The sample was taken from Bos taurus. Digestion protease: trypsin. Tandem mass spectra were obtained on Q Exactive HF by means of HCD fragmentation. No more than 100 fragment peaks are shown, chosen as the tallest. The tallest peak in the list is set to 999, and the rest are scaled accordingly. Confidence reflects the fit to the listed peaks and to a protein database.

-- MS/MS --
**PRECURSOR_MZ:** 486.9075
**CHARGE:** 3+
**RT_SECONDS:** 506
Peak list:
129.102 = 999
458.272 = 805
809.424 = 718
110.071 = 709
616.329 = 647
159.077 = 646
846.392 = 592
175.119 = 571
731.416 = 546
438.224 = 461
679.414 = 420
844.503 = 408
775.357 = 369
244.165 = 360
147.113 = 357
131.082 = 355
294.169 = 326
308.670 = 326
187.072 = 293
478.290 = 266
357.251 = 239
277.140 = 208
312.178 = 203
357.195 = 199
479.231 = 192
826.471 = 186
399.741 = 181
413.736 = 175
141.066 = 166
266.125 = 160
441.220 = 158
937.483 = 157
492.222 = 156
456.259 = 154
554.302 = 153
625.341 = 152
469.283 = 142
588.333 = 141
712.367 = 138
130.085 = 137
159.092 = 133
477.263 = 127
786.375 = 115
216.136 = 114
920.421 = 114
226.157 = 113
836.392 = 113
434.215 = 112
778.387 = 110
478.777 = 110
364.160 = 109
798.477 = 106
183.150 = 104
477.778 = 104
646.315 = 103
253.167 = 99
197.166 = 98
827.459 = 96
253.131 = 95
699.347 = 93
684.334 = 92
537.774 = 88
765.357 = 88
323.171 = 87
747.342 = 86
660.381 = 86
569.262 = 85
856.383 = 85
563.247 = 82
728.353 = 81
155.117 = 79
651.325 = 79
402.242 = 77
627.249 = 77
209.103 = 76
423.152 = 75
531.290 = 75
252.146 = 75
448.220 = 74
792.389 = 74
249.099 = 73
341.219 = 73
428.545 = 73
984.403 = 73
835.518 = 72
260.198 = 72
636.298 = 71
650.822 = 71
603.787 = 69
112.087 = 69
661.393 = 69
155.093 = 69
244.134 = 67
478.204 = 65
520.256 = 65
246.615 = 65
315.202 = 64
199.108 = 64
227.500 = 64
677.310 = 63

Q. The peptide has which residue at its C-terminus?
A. Arginine, R.

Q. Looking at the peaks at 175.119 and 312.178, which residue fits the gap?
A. Observed difference: 137.059. Matching residue: histidine (H). Residue mass: 137.059.

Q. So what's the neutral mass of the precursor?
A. (m/z − 1.00728) × 3 = 1457.701 Da.

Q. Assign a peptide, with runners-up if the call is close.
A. SAPEHQPSALEHR
ID confidence: 0.99

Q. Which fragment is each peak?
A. 809.424 (y7) | 110.071 (Imm-H) | 159.077 (b2) | 175.119 (y1) | 131.082 (a2) | 294.169 (y2-H2O) | 312.178 (y2) | 141.066 (b2-H2O) | 441.220 (y3) | 937.483 (y8) | 492.222 (internal PEHQ) | 554.302 (y4) | 625.341 (y5) | 712.367 (y6) | 434.215 (y11+++) | 364.160 (internal PEH) | 537.774 (y9++) | 747.342 (b7) | 651.325 (y11++ isotope) | 650.822 (y11++) | 112.087 (Imm-R-NH3)